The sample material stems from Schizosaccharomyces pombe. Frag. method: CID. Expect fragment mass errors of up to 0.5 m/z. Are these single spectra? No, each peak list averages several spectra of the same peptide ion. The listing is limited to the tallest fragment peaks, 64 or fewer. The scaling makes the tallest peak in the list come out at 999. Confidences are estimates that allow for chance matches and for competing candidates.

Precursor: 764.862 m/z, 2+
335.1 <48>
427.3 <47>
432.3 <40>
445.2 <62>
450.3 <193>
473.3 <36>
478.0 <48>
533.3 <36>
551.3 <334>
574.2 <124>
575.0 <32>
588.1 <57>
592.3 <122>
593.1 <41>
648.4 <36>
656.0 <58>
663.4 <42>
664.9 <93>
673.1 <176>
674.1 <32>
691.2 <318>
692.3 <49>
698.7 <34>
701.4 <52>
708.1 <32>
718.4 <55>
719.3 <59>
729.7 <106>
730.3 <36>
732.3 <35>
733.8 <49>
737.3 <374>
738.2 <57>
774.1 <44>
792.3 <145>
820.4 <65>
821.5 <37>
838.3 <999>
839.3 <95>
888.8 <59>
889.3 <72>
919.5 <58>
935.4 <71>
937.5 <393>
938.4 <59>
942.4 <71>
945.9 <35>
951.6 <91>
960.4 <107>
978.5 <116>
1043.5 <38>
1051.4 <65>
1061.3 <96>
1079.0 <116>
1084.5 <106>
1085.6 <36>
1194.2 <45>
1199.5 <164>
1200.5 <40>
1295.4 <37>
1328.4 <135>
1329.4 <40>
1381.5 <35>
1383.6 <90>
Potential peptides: {"SLEDFVTWTDTSK": "secure, 99%"}
Mods: none
Theoretical neutral mass: 1527.7093 Da
Residues the ladder does not order: S1-L2, S12-K13
Peak identities: 335.1 [y3+]; 427.3 [b4-H2O+]; 432.3 [y4-H2O+]; 445.2 [b4+]; 450.3 [y4+]; 533.3 [y5-H2O+]; 551.3 [y5+]; 574.2 [b5-H2O+]; 592.3 [b5+]; 664.9 [y11++]; 673.1 [b6-H2O+]; 674.1 [b6-H2O+ iso1]; 691.2 [b6+]; 692.3 [b6+ iso1]; 719.3 [y6-H2O+]; 737.3 [y6+]; 738.2 [y6+ iso1]; 792.3 [b7+]; 820.4 [y7-H2O+]; 821.5 [y7-H2O+ iso1]; 838.3 [y7+]; 839.3 [y7+ iso1]; 919.5 [y8-H2O+]; 937.5 [y8+]; 938.4 [y8+ iso1]; 960.4 [b8-H2O+]; 978.5 [b8+]; 1061.3 [b9-H2O+]; 1084.5 [y9+]; 1085.6 [y9+ iso1]; 1199.5 [y10+]; 1200.5 [y10+ iso1]; 1295.4 [b11+]; 1328.4 [y11+]; 1329.4 [y11+ iso1]